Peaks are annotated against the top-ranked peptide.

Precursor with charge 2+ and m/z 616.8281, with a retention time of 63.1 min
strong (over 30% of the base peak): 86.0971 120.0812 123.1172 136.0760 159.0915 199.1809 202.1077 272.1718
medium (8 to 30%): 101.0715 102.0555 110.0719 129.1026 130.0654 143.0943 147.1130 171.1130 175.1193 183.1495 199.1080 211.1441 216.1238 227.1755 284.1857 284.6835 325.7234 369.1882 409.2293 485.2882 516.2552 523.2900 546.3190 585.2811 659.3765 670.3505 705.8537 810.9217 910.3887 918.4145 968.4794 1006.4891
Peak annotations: imm L/I (86.0971); imm Q (101.0715); y1-H2O (129.1026); y1 (147.1130); a2 (199.1809); b2 (227.1755); y5 (546.3190); y9 (1006.4891)
Potential peptides: {"LIDDMVAQSLK": "30%", "none of these": "70%"}
Neutral mass: 1231.642 Da

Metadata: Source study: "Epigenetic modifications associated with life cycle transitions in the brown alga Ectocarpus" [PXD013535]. The material is from Ectocarpus siliculosus. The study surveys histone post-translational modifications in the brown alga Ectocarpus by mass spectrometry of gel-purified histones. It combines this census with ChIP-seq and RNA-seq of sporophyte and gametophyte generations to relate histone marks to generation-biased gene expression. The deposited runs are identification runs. Experimental condition: strain: Ec32; material: histones from isolated nuclei; extract: acid-extracted histones, SDS-PAGE gel band, protease digest. The protein sample was treated with trypsin for digestion. Tandem mass spectra were obtained on Q Exactive HF-X by means of HCD fragmentation.